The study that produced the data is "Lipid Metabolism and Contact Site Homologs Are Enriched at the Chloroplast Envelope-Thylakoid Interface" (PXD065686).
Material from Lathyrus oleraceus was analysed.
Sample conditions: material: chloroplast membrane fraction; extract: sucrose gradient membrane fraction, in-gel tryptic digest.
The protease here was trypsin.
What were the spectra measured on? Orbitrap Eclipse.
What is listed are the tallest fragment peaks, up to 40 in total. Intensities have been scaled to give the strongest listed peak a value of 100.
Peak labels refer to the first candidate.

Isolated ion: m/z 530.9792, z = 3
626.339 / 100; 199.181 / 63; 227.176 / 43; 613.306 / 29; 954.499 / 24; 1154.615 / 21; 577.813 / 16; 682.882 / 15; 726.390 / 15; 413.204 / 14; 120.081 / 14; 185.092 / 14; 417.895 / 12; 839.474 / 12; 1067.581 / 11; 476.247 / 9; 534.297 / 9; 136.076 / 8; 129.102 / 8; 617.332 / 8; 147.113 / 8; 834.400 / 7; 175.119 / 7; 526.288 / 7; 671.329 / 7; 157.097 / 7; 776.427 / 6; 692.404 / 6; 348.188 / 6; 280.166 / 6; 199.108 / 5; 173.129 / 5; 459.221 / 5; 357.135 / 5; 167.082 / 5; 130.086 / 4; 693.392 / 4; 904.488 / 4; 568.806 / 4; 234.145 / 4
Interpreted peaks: y(1)+ (147.113); y(2)+ (234.145); y(3)+ (348.188); y(4)+ (476.247); y(5)+ (613.306); y(6)+ (726.390); y(7)+ (839.474); y(8)+ (954.499); y(9)+ (1067.581); y(9)++ (534.297); y(10)+ (1154.615); y(10)++ (577.813); y(11)++ (626.339); y(11)+++ (417.895); y(12)++ (682.882); b(2)+ (227.176); y(1)-H2O+ (129.102); y(1)-NH3+ (130.086); y(4)-NH3+ (459.221); y(10)-H2O++ (568.806); y(11)-H2O++ (617.332); a(2)+ (199.181); int PS-CO (157.097); int PS-H2O (167.082); int PS (185.092); int PSID (413.204); int PSIDL (526.288)
Leading candidate: LLIPSIDLLHQNSK
Certainty: almost certain, 99%
Modifications: none | Chemical formula: C72H123N19O21 | Error: +1.1 ppm | Share of listed intensity explained: 85% | Cleavages seen: 12 of 13 | Organism: Pisum sativum | Order taken from the database: none